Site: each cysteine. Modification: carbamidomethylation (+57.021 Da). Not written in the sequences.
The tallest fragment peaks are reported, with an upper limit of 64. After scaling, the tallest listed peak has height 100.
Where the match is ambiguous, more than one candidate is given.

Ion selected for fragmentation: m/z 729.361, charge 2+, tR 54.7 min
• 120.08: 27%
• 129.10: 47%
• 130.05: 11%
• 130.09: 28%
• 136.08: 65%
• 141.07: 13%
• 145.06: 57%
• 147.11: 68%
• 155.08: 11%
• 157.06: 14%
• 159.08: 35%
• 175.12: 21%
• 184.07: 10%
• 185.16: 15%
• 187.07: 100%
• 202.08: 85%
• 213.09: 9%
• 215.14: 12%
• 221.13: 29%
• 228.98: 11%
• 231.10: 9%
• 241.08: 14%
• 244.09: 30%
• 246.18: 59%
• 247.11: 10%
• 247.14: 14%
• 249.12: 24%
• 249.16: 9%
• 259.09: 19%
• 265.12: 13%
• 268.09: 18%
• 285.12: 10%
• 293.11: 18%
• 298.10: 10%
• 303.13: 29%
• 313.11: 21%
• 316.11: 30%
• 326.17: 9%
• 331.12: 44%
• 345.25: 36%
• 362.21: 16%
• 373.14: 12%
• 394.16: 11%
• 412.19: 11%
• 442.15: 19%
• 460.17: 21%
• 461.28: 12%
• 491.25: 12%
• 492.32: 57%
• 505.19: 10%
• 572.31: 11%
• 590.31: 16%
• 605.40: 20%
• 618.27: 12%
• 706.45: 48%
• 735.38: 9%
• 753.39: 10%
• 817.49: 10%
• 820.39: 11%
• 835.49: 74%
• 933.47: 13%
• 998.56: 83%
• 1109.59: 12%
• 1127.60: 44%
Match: SGGEEYETIFVVK
Confidence in the match: almost certain, 99%
PTMs: none
Backbone bonds with an ion: 11 of 12
Measured neutral mass: 1456.707 Da
Residues whose order the peaks leave open: S1-G2
Matched peaks: 187.07 int GE; 202.08 b_3; 998.56 y_8; 835.49 y_7; 147.11 y_1; 136.08 immonium Y; 246.18 y_2; 145.06 b_2; 492.32 y_4; 706.45 y_6; 129.10 y_1-H2O; 1127.60 y_9; 331.12 b_4; 345.25 y_3; 159.08 int GE-CO; 244.09 int GGE; 316.11 int GEE; 303.13 a_4; 130.09 y_1-NH3; 120.08 immonium F; 313.11 b_4-H2O; 460.17 b_5; 605.40 y_5; 259.09 int EE; 442.15 b_5-H2O; 293.11 int EY; 362.21 int TIF; 247.14 int FV; 241.08 int EE-H2O; 265.12 int EY-CO; 215.14 int TI; 461.28 int TIFV; 373.14 int GGEE; 1109.59 y_9-H2O; 394.16 int YET; 298.10 int GEE-H2O; 184.07 b_3-H2O; 213.09 int ET-H2O; 231.10 int ET

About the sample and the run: The sample was digested using trypsin. Peptides were fragmented with HCD and the spectra were recorded on Orbitrap Exploris 480.